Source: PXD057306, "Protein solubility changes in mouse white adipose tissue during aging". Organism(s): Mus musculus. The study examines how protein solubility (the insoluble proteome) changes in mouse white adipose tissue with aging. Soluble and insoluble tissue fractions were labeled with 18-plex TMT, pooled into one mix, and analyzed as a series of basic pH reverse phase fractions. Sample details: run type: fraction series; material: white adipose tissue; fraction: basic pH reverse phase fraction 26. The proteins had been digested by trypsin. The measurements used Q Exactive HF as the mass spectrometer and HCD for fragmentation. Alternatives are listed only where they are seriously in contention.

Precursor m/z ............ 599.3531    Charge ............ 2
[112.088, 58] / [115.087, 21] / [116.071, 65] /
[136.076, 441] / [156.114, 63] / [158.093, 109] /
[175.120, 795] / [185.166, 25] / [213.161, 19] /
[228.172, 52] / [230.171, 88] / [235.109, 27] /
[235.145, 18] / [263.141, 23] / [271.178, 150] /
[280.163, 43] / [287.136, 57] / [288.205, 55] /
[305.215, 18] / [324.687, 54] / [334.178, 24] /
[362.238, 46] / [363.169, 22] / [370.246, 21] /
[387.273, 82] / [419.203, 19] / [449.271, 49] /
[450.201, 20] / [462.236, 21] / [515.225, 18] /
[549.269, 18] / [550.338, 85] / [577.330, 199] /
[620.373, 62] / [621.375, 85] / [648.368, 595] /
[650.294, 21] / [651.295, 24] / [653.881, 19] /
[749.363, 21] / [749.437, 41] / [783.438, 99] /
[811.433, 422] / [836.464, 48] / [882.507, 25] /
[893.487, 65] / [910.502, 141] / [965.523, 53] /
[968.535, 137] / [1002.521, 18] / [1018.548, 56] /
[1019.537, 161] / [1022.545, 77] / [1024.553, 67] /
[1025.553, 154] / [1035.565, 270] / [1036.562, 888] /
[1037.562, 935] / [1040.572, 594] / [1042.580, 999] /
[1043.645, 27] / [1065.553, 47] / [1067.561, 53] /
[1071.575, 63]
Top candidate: [+304.2071]-GSQAYVLR
Match probability: 99%
Modified residues: a TMTpro tag on the N-terminus
Chemical formula: C47[13C]7H89N13[15N]2O15
Matched intensity: 42%
Order not fixed by the main ion series: none
Ions assigned:
[112.088, 58] immonium R-NH3 / [115.087, 21] ? / [116.071, 65] ? /
[136.076, 441] immonium Y / [156.114, 63] ? / [158.093, 109] y1-NH3 /
[175.120, 795] y1 / [185.166, 25] ? / [213.161, 19] ? /
[228.172, 52] ? / [230.171, 88] ? / [235.109, 27] ? /
[235.145, 18] ? / [263.141, 23] ? / [271.178, 150] y2-NH3 /
[280.163, 43] ? / [287.136, 57] int(SQA) / [288.205, 55] y2 /
[305.215, 18] whole tag / [324.687, 54] ? / [334.178, 24] int(AYV) /
[362.238, 46] b1 / [363.169, 22] int(QAY) / [370.246, 21] y3-NH3 /
[387.273, 82] y3 / [419.203, 19] ? / [449.271, 49] b2 /
[450.201, 20] int(SQAY) / [462.236, 21] int(QAYV) / [515.225, 18] ? /
[549.269, 18] ? / [550.338, 85] y4 / [577.330, 199] b3 /
[620.373, 62] a4 / [621.375, 85] y5 / [648.368, 595] b4 /
[650.294, 21] ? / [651.295, 24] ? / [653.881, 19] ? /
[749.363, 21] ? / [749.437, 41] y6 / [783.438, 99] a5 /
[811.433, 422] b5 / [836.464, 48] y7 / [882.507, 25] a6 /
[893.487, 65] ? / [910.502, 141] b6 / [965.523, 53] ? /
[968.535, 137] ? / [1002.521, 18] ? / [1018.548, 56] ? /
[1019.537, 161] ? / [1022.545, 77] ? / [1024.553, 67] ? /
[1025.553, 154] ? / [1035.565, 270] ? / [1036.562, 888] ? /
[1037.562, 935] ? / [1040.572, 594] ? / [1042.580, 999] ? /
[1043.645, 27] ? / [1065.553, 47] ? / [1067.561, 53] ? /
[1071.575, 63] ?